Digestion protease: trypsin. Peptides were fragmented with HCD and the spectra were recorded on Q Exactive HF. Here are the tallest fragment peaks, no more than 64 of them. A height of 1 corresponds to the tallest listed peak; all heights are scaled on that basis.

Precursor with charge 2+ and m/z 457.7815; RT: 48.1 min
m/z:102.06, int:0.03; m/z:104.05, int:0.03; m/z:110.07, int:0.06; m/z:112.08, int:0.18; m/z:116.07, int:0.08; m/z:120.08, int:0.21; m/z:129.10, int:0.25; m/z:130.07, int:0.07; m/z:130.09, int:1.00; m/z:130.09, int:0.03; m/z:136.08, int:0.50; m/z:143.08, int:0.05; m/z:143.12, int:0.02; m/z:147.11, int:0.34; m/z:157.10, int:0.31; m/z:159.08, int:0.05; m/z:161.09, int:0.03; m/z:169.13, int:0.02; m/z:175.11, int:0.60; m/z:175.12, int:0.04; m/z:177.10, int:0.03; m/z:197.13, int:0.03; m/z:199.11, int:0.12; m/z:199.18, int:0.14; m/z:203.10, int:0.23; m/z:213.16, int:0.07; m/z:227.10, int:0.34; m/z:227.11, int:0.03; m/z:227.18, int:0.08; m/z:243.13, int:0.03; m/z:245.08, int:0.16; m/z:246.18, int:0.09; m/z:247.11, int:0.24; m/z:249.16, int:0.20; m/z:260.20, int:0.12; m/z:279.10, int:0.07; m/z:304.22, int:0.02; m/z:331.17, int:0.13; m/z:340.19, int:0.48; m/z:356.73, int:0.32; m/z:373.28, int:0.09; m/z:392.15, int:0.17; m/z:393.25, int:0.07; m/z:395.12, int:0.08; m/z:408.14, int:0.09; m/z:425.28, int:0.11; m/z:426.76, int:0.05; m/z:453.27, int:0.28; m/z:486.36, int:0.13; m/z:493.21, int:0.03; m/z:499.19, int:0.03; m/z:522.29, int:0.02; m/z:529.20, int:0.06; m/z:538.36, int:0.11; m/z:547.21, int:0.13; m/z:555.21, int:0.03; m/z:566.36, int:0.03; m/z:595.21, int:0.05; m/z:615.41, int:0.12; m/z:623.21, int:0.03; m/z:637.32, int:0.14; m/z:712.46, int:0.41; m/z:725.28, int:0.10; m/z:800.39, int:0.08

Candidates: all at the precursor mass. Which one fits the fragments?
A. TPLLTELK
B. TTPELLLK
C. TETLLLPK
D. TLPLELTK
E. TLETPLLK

Answer: B

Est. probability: 99%
Peak assignments:
Imm-E 102.06
y1-H2O 129.10
y1-NH3 130.09
y1 147.11
a2 175.11
b2 203.10
y2 260.20
internal PEL 340.19
y6++ 356.73
y3 373.28
internal PELL 453.27
y4 486.36
internal PELLL 566.36
y5 615.41
y6 712.46